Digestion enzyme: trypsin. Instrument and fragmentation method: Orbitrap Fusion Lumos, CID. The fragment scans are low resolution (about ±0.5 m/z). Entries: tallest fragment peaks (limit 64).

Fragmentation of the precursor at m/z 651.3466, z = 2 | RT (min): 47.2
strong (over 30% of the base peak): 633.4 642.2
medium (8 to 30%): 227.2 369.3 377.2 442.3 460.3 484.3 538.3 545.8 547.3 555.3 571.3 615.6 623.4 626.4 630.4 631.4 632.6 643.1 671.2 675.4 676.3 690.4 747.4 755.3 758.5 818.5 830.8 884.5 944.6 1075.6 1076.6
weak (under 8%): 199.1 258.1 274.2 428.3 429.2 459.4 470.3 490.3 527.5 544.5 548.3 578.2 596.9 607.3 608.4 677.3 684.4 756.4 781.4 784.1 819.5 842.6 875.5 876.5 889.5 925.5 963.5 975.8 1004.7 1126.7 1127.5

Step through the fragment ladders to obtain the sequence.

With a charge of 2+, the precursor at m/z 651.3466 amounts to 1300.679 Da as a neutral molecule.

y ions in order from the C-terminus, measured from water plus a proton (19.018):
y? 377.2: +358.2 = a gap, left open
y? 490.3: +113.1 = L/I
y? 547.3: +57.0 = G
y? 676.3: +129.0 = E
y? 747.4: +71.1 = A
y? 818.5: +71.1 = A
y? 889.5: +71.0 = A
y? 1075.6: +186.1 = a gap that may be W, or A + D, or E + G, or S + V (this step gives no order)
From the final y ion to the full peptide (MH+): 226.1 = a gap that may be E + P, or L/I + L/I (this step gives no order)

In the b series, reading runs from the N-terminus and begins at a proton (1.007):
b2 227.2: +226.2 = a gap that may be E + P, or L/I + L/I (this step gives no order)
b? 484.3: +257.1 = a gap that may be A + W, or C(+57.02) + P, or E + K/Q, or R + T (this step gives no order)
b? 555.3: +71.0 = A
b? 626.4: +71.1 = A
b? 755.3: +128.9 = E
b? 925.5: +170.2 = a gap that may be A + V, or G + L/I (this step gives no order)
MH+ minus water minus the last b ion: 358.2 = a gap, left open

Result: [226.2 Da][186.1 Da]AAAEGL[358.2 Da], incomplete where a mass is shown. Read L as L or I.

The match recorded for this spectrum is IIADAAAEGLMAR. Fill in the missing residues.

- II: calculated 226.168, observed 226.2
- AD: calculated 186.064, observed 186.1
- MAR: calculated 358.179, observed 358.2
The peptide's calculated mass is 1300.681 Da.

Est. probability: 99%
Ion assignments:
  642.2 prec-H2O 2+
  676.3 y6
  547.3 y5
  755.3 b8
  1075.6 y11
  747.4 y7
  818.5 y8
  377.2 y3
  555.3 b6
  1076.6 y11 isotope
  538.3 y11 2+ or b6-NH3
  626.4 b7
  484.3 b5
  227.2 b2
  925.5 b10
  889.5 y9
  490.3 y4
  548.3 y5 isotope
  677.3 y6 isotope
  819.5 y8 isotope
  199.1 a2
  756.4 b8 isotope